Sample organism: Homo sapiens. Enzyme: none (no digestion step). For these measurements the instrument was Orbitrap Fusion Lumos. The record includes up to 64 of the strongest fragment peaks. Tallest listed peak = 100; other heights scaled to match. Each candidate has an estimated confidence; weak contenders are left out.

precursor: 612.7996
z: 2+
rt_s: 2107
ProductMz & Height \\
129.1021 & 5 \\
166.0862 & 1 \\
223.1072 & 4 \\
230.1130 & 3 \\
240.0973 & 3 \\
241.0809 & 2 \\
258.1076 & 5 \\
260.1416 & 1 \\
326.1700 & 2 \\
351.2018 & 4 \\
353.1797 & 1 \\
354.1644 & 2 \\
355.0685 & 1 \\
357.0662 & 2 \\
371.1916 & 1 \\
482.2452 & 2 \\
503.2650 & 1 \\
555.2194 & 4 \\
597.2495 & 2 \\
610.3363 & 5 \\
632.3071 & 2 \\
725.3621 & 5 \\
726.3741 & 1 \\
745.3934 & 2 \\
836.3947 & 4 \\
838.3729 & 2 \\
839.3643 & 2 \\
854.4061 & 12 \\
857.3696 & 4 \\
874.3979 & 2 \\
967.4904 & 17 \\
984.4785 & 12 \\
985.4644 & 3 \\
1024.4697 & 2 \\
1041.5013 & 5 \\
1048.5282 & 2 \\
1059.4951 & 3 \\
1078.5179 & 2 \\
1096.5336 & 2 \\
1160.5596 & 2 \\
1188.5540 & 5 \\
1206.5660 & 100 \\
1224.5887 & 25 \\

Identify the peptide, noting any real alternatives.
QEIEDKMKGF (99%)

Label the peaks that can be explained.
y1 (166.0862) | y2 (223.1072) | a2 (230.1130) | b2-H2O (240.0973) | b2-NH3 (241.0809) | b2 (258.1076) | y3 (351.2018) | b3-H2O (353.1797) | b3-NH3 (354.1644) | b3 (371.1916) | y4 (482.2452) | int. DKMK (503.2650) | b5-H2O (597.2495) | y5 (610.3363) | y6 (725.3621) | y7-H2O (836.3947) | y7 (854.4061) | b7-NH3 (857.3696) | b7 (874.3979) | y8 (967.4904) | b8-H2O (984.4785) | b8-NH3 (985.4644) | b9-H2O (1041.5013) | y9-H2O (1078.5179) | y9 (1096.5336) | precursor (1224.5887)

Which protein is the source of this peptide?
Uncharacterized protein C8orf76 (C8orf76, Q96K31), residues 295 to 304; number of other genes with the same peptide: 1.